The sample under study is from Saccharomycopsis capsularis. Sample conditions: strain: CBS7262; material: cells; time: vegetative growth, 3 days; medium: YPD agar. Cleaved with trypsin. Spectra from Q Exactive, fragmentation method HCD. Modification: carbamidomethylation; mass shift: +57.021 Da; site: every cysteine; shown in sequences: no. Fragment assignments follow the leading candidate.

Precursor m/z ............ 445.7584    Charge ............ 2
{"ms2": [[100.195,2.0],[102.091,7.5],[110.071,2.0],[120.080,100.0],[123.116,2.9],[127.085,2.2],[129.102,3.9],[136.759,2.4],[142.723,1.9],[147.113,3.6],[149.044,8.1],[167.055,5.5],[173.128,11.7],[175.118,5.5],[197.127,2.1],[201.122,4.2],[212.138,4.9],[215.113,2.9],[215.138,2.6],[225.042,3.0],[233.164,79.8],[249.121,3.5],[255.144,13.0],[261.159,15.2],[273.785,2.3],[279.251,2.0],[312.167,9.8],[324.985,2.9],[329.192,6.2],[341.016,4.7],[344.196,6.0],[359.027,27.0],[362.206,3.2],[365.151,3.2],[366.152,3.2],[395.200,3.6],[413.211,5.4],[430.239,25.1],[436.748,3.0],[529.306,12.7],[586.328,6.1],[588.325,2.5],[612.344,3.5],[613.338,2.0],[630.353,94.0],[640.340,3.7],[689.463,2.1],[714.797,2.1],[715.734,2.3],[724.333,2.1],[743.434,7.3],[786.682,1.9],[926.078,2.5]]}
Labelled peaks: 120.080 imm. F; 173.128 internal TV-CO; 175.118 y(1); 197.127 internal IT-H2O; 201.122 internal TV; 215.138 internal IT; 233.164 a(2); 255.144 y(2)-NH3; 261.159 b(2); 312.167 y(3)-NH3; 329.192 y(3); 344.196 b(3)-H2O; 362.206 b(3); 413.211 y(4)-NH3; 430.239 y(4); 436.748 precursor-H2O^2+; 529.306 y(5); 612.344 y(6)-H2O; 630.353 y(6); 743.434 y(7)
Suggested sequence: FITVTGPR (confidence 0.99)
Modifications: none; Formula: C41H67N11O11; Error: +0.1 ppm; Protein match: L8 (DASC09_048840, A0AAV5QSU0); Location: 24-31; Measured neutral mass: 889.502 Da; Stretches of unproven order: G6-P7